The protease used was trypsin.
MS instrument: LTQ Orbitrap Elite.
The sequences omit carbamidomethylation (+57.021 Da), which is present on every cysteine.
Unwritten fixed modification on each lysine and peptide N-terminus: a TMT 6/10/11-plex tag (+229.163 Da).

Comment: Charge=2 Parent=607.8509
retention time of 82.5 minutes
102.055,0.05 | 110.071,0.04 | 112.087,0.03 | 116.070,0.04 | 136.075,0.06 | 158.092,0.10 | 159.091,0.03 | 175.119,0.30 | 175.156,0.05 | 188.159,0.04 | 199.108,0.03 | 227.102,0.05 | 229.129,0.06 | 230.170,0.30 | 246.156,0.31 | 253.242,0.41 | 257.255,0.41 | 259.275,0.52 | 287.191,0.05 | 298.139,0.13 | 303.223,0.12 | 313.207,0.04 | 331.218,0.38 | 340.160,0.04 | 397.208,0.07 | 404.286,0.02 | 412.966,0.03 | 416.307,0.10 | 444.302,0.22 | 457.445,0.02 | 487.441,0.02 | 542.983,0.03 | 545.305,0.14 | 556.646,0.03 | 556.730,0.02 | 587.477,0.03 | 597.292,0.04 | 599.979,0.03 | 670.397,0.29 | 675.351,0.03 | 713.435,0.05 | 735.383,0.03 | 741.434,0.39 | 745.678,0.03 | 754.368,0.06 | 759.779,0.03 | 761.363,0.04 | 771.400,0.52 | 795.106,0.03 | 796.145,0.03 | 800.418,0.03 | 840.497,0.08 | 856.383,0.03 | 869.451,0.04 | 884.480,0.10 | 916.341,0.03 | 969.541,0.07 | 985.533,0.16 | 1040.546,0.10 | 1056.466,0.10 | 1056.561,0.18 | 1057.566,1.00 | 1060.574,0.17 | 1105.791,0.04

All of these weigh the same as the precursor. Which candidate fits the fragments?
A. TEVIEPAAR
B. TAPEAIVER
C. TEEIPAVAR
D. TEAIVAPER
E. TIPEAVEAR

Option: E; peptide: TIPEAVEAR. b and y ions matched to peaks: 5 for A, 3 for B, 5 for C, 3 for D and 11 for E.

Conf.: firm
Annotation: y1 (175.119); y2 (246.156); y5 (545.305); y7 (771.400); y8 (884.480); b1 (331.218); b2 (444.302); b4 (670.397); b5 (741.434); b6 (840.497); b7 (969.541); y1-NH3 (158.092); y2-NH3 (229.129); y7-NH3 (754.368); a1 (303.223); a2 (416.307); a5 (713.435); internal PE-CO (199.108); internal PE (227.102); internal PEA (298.139); internal PEAV (397.208); internal PEAVEA (597.292); Imm-E (102.055); Imm-R-NH3 (112.087); whole tag (230.170)